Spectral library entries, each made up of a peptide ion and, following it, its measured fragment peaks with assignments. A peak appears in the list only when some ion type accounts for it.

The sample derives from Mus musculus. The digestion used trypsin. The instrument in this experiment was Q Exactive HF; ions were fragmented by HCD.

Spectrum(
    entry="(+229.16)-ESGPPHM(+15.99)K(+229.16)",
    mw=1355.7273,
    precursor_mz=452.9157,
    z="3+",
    peak_list=[(230.171, 29, "intact tag"), (331.218, 3, "a1+"), (359.213, 3, "b1+"), (376.275, 19, "y1+"), (418.250, 2, "a2+"), (428.234, 2, "b2-H2O+"), (446.245, 11, "b2+"), (459.313, 34, "y2-CH4SO+"), (475.271, 7, "a3+"), (485.256, 4, "b3-H2O+"), (503.266, 100, "b3+"), (596.372, 10, "y3-CH4SO+"), (600.320, 4, "b4+"), (693.426, 7, "y4-CH4SO+")]
)
Chance of being right: 98%

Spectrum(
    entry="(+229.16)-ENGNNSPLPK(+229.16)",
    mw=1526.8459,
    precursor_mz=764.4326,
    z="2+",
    peak_list=[(230.170, 82, "intact tag"), (331.218, 11, "a1+"), (359.212, 12, "b1+"), (376.275, 26, "y1+"), (473.256, 9, "b2+"), (473.329, 100, "y2+"), (530.277, 4, "b3+"), (616.326, 3, "a4+"), (644.320, 11, "b4+"), (683.466, 12, "y4+"), (730.369, 9, "a5+"), (755.918, 2, "precursor-NH3++"), (758.364, 21, "b5+"), (770.497, 3, "y5+"), (817.401, 12, "a6+"), (827.384, 4, "b6-H2O+"), (845.396, 17, "b6+"), (1027.535, 7, "a8+"), (1055.533, 3, "b8+"), (1056.536, 4, "b8+ M+1")]
)
Chance of being right: 99%

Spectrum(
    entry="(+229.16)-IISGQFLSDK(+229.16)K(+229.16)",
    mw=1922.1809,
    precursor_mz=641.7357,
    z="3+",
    peak_list=[(120.081, 12, "imm. F"), (201.123, 3, "internal IS"), (230.170, 100, "intact tag"), (273.119, 5, "internal SGQ"), (315.259, 23, "a1+"), (343.254, 35, "b1+"), (367.270, 9, "y2++"), (376.275, 11, "y1+"), (420.188, 2, "internal SGQF"), (428.344, 2, "a2+"), (456.338, 12, "b2+"), (543.371, 7, "b3+"), (598.377, 2, "y6++"), (600.392, 6, "b4+"), (690.916, 2, "y8++"), (700.455, 5, "a5+"), (728.451, 17, "b5+"), (733.534, 10, "y2+"), (734.433, 3, "y9++"), (790.974, 3, "y10++"), (847.523, 3, "a6+"), (875.519, 7, "b6+"), (935.594, 6, "y4+"), (988.603, 3, "b7+"), (1048.678, 4, "y5+"), (1190.663, 4, "b9+"), (1195.744, 2, "y6+")]
)
Chance of being right: 99%

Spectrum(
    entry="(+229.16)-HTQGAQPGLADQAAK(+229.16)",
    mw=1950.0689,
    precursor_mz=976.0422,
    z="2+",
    peak_list=[(155.082, 4, "internal PG"), (230.170, 100, "intact tag"), (257.125, 2, "internal QGA"), (268.166, 2, "internal PGL"), (339.203, 3, "internal PGLA"), (339.234, 16, "a1+"), (358.172, 3, "internal TQGA"), (367.229, 30, "b1+"), (376.276, 25, "y1+"), (386.167, 2, "internal ADQA"), (440.282, 4, "a2+"), (447.313, 23, "y2+"), (450.266, 5, "b2-H2O+"), (454.230, 7, "internal PGLAD"), (468.277, 11, "b2+"), (518.351, 11, "y3+"), (568.341, 4, "a3+"), (578.326, 4, "b3-H2O+"), (582.288, 1, "internal PGLADQ"), (596.335, 11, "b3+"), (628.398, 2, "y4-H2O+"), (629.380, 9, "y4-NH3+"), (646.410, 18, "y4+"), (653.357, 13, "b4+"), (696.399, 11, "a5+"), (724.395, 18, "b5+"), (761.436, 6, "y5+"), (824.459, 11, "a6+"), (832.473, 4, "y6+"), (834.442, 2, "b6-H2O+"), (852.454, 18, "b6+"), (853.456, 18, "b6+ M+1"), (1099.631, 13, "y9+"), (1119.608, 1, "b9+"), (1210.664, 4, "y10-NH3+"), (1305.676, 2, "b11+")]
)
Chance of being right: 99%

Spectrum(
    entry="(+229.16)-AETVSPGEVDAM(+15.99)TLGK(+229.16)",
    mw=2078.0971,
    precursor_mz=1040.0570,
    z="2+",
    peak_list=[(230.171, 100, "intact tag"), (273.213, 24, "a1+"), (284.124, 5, "internal PGE"), (301.207, 25, "b1+"), (371.156, 4, "internal SPGE"), (376.276, 24, "y1+"), (383.193, 7, "internal PGEV"), (402.256, 13, "a2+"), (430.250, 63, "b2+"), (433.297, 41, "y2+"), (498.220, 11, "internal PGEVD"), (503.303, 15, "a3+"), (513.289, 5, "b3-H2O+"), (531.298, 73, "b3+"), (546.382, 35, "y3+"), (602.373, 19, "a4+"), (612.357, 11, "b4-H2O+"), (629.419, 3, "y4-H2O+"), (630.367, 52, "b4+"), (647.429, 23, "y4+"), (689.403, 12, "a5+"), (699.388, 12, "b5-H2O+"), (717.398, 57, "b5+"), (730.466, 16, "y5-CH4SO+"), (801.504, 28, "y6-CH4SO+"), (916.532, 6, "y7-CH4SO+"), (980.531, 4, "y7+"), (1000.516, 18, "b8+"), (1015.599, 4, "y8-CH4SO+"), (1099.587, 5, "b9+"), (1201.666, 4, "y10-CH4SO+"), (1214.609, 10, "b10+"), (1285.649, 5, "b11+"), (1298.715, 19, "y11-CH4SO+"), (1385.751, 5, "y12-CH4SO+")]
)
Chance of being right: 99%

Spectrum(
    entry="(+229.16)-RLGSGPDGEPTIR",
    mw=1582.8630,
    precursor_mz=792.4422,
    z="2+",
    peak_list=[(158.092, 23, "y1-NH3+"), (175.119, 97, "y1+"), (181.097, 18, "internal PT-H2O"), (199.108, 20, "internal PT"), (230.170, 76, "intact tag"), (270.109, 5, "internal GPD"), (271.177, 18, "y2-NH3+"), (288.203, 6, "y2+"), (372.224, 5, "y3-NH3+"), (386.271, 34, "b1+"), (456.759, 14, "b7++"), (468.292, 6, "y4-H2O+"), (469.277, 33, "y4-NH3+"), (482.329, 6, "b2-NH3+"), (486.303, 100, "y4+"), (539.350, 13, "b3-NH3+"), (549.790, 12, "b9++"), (626.382, 6, "b4-NH3+"), (643.408, 4, "b4+"), (672.367, 89, "y6+"), (683.404, 13, "b5-NH3+"), (783.925, 38, "precursor-NH3++"), (884.448, 4, "y8+"), (895.483, 33, "b7-NH3+"), (912.510, 69, "b7+"), (952.505, 6, "b8-NH3+"), (969.532, 6, "b8+"), (1070.580, 31, "a9+"), (1081.546, 17, "b9-NH3+"), (1085.521, 14, "y11+"), (1098.575, 19, "b9+"), (1198.602, 13, "y12+"), (1278.661, 4, "b11-H2O+")]
)
Chance of being right: 99%